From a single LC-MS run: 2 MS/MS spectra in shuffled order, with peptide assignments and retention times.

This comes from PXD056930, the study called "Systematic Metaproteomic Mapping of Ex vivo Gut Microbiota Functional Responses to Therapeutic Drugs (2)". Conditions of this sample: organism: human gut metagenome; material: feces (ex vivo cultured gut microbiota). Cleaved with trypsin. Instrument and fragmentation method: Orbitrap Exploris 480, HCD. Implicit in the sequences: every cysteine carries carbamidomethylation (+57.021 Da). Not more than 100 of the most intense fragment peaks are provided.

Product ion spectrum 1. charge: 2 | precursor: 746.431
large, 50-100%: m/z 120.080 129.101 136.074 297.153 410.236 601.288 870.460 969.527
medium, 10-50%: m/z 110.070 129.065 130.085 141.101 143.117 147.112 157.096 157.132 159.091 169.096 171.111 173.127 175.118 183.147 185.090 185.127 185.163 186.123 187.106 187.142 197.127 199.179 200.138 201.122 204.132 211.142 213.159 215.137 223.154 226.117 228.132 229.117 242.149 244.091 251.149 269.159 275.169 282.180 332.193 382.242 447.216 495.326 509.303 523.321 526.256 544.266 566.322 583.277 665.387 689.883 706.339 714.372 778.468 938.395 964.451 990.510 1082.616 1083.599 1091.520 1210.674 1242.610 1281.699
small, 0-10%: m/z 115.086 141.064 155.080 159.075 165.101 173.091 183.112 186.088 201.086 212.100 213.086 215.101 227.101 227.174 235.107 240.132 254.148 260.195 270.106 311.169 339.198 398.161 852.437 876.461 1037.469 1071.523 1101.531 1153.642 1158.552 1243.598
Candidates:
#1 IPAGAIVGVIGPN[+0.9840]GAGK | 99%
Fragment matches:
129.101 y1-H2O
130.085 y1-NH3
147.112 y1
183.147 a2
186.088 int(GAG)
186.123 y2-H2O
187.106 y2-NH3
204.132 y2
211.142 b2
226.117 int(PAG)
242.149 int(GAI)
244.091 int(N[+0.9840]GA)
270.106 int(GPN[+0.9840])
275.169 y3
282.180 b3
297.153 int(PAGA)
332.193 y4
339.198 b4
382.242 a5
398.161 int(PN[+0.9840]GAG)
410.236 b5
447.216 y5
495.326 a6
509.303 int(PAGAIV)
523.321 b6
544.266 y6
601.288 y7
689.883 y16++
714.372 y8
778.468 b9
870.460 y10
969.527 y11
1082.616 y12
1153.642 y13
1210.674 y14
1281.699 y15
RT: 35.7 min

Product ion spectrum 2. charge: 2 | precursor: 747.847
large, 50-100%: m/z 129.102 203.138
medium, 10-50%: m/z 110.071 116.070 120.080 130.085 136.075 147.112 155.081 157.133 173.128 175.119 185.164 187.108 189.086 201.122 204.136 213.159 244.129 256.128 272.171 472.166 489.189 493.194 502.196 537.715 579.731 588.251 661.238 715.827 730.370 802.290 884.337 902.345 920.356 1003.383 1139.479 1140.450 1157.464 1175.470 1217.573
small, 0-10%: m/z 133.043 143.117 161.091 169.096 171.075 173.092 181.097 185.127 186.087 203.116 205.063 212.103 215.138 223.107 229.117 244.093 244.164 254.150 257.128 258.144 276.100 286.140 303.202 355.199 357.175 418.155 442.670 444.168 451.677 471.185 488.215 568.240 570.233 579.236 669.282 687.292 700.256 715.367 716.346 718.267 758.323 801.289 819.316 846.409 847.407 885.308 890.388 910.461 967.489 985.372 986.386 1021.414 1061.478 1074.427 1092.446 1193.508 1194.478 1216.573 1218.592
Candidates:
#1 TSDNAGDGTTTATVLA | 99%
Fragment matches:
161.091 a2
171.075 b2-H2O
185.127 y2-H2O
189.086 b2
203.138 y2
244.093 int(AGD)
418.155 b4
471.185 b5-H2O
472.166 b5-NH3
489.189 b5
661.238 b7
700.256 b8-H2O
718.267 b8
801.289 b9-H2O
802.290 b9-NH3
819.316 b9
902.345 b10-H2O
920.356 b10
1003.383 b11-H2O
1021.414 b11
1074.427 b12-H2O
1092.446 b12
1175.470 b13-H2O
1193.508 b13
RT: 22.4 min